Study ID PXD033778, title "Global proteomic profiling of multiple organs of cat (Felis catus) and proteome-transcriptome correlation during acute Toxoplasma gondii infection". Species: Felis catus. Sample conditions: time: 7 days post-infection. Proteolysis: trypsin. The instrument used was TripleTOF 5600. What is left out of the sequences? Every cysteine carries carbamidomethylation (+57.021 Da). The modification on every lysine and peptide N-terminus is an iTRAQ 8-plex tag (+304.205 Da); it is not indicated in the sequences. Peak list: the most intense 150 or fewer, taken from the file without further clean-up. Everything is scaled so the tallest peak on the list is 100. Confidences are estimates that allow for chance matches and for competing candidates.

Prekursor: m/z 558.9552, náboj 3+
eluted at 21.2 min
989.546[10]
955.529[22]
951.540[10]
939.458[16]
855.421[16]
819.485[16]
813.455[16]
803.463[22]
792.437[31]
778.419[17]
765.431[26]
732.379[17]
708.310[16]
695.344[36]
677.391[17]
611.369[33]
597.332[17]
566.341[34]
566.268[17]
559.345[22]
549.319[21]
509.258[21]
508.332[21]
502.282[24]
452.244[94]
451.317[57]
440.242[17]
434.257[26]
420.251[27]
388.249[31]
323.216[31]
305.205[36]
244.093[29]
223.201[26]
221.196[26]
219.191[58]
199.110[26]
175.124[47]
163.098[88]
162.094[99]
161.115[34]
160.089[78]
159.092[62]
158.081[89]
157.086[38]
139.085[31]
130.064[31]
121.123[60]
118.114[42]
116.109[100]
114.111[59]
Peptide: M(+15.99)WGTSPEDK
Certainty: 99%
Precursor error: -6.4 ppm
Intensity explained: 33%
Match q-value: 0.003
Source protein: WW domain-containing protein (PCIF1, A0ABI7ZZG7)
Position in protein: 169-177
Organism: Felis catus
Peak assignments: y1 (451.317); y2 (566.341); y4 (792.437); y5++ (440.242); b1 (452.244); b3 (695.344); y2-NH3 (549.319); imm W (159.092); reporter (114.111); reporter (116.109); reporter (118.114); reporter (121.123)